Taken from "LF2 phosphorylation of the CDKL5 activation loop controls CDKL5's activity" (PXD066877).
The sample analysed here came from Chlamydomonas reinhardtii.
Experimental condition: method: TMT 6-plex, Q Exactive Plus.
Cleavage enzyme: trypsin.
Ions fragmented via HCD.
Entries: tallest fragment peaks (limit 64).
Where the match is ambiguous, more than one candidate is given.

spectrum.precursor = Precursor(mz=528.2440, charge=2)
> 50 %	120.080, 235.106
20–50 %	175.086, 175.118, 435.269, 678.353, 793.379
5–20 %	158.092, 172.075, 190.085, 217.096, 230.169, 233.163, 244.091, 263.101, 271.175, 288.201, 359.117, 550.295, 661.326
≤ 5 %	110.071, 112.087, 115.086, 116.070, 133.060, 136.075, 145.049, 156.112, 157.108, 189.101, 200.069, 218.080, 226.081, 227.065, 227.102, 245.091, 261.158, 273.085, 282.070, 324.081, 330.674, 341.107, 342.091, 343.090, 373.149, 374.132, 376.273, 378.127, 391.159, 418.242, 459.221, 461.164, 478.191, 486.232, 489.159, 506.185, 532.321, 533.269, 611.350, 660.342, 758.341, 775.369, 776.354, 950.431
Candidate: DFDQDFIR (prob. 0.99)
Modifications: none | Molecular formula: C47H66N12O16 | Monoisotopic mass: 1054.4720 Da | Precursor error: +1.4 ppm | Share of listed intensity explained: 79% | Neutral mass: 1054.473 Da | Order not fixed by the main ion series: D1-F2
Annotated peaks:
235.106: a(2)+
120.080: F immonium
175.118: y(1)+
435.269: y(3)+
793.379: y(6)+
678.353: y(5)+
661.326: y(5)-NH3+
550.295: y(4)+
263.101: b(2)+
359.117: internal-DQD
244.091: internal-DQ
288.201: y(2)+
271.175: y(2)-NH3+
233.163: internal-FI-CO
158.092: y(1)-NH3+
660.342: y(5)-H2O+
391.159: internal-FDQ
418.242: y(3)-NH3+
245.091: b(2)-H2O+
533.269: y(4)-NH3+
506.185: b(4)+
776.354: y(6)-NH3+
478.191: a(4)+
775.369: y(6)-H2O+
112.087: R-NH3 immonium
378.127: b(3)+
261.158: internal-FI
489.159: b(4)-NH3+
330.674: y(5)-H2O++
157.108: y(1)-H2O+